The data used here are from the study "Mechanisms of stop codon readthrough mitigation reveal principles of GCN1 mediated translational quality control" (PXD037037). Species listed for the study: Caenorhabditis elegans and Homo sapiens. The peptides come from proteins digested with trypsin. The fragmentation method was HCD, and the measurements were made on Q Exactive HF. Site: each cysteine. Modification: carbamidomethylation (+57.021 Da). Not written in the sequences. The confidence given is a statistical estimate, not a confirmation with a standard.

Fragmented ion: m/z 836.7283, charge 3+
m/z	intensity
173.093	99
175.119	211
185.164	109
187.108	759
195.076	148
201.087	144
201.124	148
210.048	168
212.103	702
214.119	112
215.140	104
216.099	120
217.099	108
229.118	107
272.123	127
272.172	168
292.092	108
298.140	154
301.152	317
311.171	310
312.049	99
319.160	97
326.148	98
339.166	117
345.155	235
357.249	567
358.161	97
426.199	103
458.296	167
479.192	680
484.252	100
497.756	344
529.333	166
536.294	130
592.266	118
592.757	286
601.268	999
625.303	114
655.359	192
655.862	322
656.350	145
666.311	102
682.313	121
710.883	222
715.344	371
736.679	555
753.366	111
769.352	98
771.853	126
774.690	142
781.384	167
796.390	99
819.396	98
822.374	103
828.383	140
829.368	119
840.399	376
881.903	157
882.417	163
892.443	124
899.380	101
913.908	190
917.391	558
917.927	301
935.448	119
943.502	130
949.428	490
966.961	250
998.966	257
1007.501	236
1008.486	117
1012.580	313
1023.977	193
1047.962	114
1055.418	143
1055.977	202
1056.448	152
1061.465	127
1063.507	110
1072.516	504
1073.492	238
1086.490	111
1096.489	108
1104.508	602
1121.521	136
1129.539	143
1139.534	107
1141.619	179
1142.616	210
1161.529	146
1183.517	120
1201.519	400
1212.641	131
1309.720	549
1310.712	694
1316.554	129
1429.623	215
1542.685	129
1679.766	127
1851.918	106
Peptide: SVNPNVAM(ox)HLIDQRPPEDCGDK
ID confidence: high, 99%
Calculated monoisotopic mass: 2507.1533 Da | Bond coverage: 14 of 21 | Taxon: Caenorhabditis elegans | Observed mass: 2507.163 Da
Peak annotations: 319.160 [y3] | 479.192 [y4] | 1201.519 [y10] | 601.268 [y10++] | 1316.554 [y11] | 1429.623 [y12] | 771.853 [y13++] | 1679.766 [y14] | 840.399 [y14++] | 913.908 [y15++] | 949.428 [y16++] | 998.966 [y17++] | 1055.977 [y18++] | 1104.508 [y19++] | 736.679 [y19+++] | 1161.529 [y20++] | 774.690 [y20+++] | 187.108 [b2] | 301.152 [b3] | 796.390 [b14++] | 1056.448 [y9-NH3] | 1183.517 [y10-H2O] | 592.266 [y10-H2O++] | 592.757 [y10-NH3++] | 881.903 [y15-CH4SO++] | 966.961 [y17-CH4SO++] | 1023.977 [y18-CH4SO++] | 1072.516 [y19-CH4SO++] | 1086.490 [b19-H2O++] | 311.171 [VNP internal]